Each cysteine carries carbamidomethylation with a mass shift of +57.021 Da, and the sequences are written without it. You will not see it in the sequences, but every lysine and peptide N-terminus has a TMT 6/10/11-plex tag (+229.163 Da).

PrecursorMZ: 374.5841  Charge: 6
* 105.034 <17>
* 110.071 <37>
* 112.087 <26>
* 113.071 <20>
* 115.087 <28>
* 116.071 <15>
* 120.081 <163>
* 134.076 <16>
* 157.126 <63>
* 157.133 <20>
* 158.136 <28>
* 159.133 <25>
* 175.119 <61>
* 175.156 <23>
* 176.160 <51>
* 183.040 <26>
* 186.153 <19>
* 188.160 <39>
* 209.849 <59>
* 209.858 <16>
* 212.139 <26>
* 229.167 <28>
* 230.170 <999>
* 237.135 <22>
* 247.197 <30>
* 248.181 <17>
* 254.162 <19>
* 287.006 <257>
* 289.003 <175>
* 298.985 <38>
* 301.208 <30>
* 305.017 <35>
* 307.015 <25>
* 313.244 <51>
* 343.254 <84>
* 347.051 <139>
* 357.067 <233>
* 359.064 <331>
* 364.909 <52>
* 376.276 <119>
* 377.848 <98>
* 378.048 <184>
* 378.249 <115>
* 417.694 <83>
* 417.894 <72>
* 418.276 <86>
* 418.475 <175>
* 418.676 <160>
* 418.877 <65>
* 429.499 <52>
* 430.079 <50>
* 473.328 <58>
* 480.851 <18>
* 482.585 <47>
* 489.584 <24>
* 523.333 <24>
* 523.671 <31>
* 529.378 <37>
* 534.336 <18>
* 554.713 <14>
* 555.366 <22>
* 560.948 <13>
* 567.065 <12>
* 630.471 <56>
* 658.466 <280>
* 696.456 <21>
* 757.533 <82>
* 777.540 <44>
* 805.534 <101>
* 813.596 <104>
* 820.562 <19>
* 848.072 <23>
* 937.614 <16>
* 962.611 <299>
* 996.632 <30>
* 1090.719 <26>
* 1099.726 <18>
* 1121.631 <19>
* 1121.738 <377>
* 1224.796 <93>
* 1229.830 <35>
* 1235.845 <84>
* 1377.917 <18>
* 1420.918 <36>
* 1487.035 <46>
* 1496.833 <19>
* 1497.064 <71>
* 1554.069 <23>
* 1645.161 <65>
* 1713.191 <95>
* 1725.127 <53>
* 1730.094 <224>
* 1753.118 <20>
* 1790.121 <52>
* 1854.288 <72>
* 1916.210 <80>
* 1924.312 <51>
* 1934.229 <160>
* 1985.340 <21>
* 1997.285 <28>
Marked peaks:
immonium R-17	112.087
immonium F	120.081
cleaved tag	230.170
b(1)	301.208
y(1)	376.276
y(2)	473.328
a(2)	630.471
b(2)	658.466
a(3)	777.540
b(3)	805.534
y(6)-17	962.611
prec^2+	1121.738
y(8)-17	1420.918
b(9)-17	1753.118
Peptide call: AKFTKPRPRPK, probability 0.98
Mods: only the fixed ones
Formula: C93[13C]16H184N24[15N]4O21
Calculated monoisotopic mass: 2241.4609 Da
Error: +0.0 ppm
Share of listed intensity explained: 34%
Backbone bonds with an ion: 5 of 10
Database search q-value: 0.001
Protein match: Hypoxia up-regulated protein 1 (HYOU1, Q9Y4L1)
Position in protein: 909-919
Protein's organism: Homo sapiens
Order taken from the database: T4-R9

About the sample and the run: Species sampled: Homo sapiens. The sample: strain: SPC2 induced pluripotent stem cell line; material: iPSC-derived alveolar epithelial type 2 cells; time: day 113 of differentiation; medium: CK+DCI medium, 3D Matrigel alveolospheres. Peptides were generated by digestion with trypsin. MS/MS acquired on Q Exactive HF-X. Peaks come from MaxQuant's processed lists, in which most multiply charged fragments are given as 1+.